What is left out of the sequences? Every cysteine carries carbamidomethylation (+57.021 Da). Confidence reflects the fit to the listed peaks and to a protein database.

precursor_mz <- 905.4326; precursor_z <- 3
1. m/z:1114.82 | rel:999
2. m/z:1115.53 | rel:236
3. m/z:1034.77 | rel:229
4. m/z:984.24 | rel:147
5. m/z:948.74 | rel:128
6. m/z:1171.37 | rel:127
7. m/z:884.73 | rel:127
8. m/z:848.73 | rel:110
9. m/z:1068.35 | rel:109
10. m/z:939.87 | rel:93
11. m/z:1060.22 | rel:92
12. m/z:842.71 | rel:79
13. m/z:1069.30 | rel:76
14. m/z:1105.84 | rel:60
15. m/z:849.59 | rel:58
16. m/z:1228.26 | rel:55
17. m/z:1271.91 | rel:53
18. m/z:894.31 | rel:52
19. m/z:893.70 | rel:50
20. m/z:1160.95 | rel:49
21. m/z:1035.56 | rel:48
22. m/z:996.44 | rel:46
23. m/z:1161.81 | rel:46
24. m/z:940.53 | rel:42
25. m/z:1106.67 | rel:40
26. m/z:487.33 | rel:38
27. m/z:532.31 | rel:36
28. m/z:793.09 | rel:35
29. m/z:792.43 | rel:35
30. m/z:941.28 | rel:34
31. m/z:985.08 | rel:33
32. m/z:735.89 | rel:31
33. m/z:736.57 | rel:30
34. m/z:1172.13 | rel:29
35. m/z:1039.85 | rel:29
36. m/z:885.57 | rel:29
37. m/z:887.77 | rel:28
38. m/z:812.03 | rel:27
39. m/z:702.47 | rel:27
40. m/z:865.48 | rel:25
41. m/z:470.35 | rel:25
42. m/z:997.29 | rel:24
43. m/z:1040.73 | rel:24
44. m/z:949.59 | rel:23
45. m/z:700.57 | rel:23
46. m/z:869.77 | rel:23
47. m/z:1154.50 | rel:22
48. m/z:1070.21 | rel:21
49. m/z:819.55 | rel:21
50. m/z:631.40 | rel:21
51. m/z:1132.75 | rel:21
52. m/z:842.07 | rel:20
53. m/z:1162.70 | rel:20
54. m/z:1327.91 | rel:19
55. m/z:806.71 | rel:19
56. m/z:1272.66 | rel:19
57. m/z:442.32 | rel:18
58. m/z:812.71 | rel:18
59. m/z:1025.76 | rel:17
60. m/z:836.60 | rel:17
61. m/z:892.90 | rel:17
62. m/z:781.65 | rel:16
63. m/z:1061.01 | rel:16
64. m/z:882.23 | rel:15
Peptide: ATSNICTAQALLANMSAMYAVYHGR
Chance of being right: 0.99
Close rivals: none found
Modifications: only the fixed ones | Error: -0.5 ppm | Share of listed intensity explained: 55% | Cleavages seen: 16 of 24 | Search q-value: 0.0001 | Measured neutral mass: 2713.276 Da
Peaks accounted for: b5 (487.33) | y4 (532.31) | y5 (631.40) | y12++ (700.57) | y6 (702.47) | y13++ (735.89) | y14++ (792.43) | y7 (865.48) | y16++ (884.73) | y17-H2O++ or y17-NH3++ (939.87) | y17++ (948.74) | y18++ (984.24) | y8 (996.44) | y8 isotope (997.29) | y19++ (1034.77) | y20++ (1114.82) | y10 (1154.50) | y21++ (1171.37) | y22++ (1228.26)

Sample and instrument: Sample source (organism): Magallana gigas. Sample conditions: material: gill mitochondria; extract: phosphoprotein-enriched mitochondrial proteins. Peptides were generated by digestion with trypsin. Expect fragment mass errors of up to 0.5 m/z.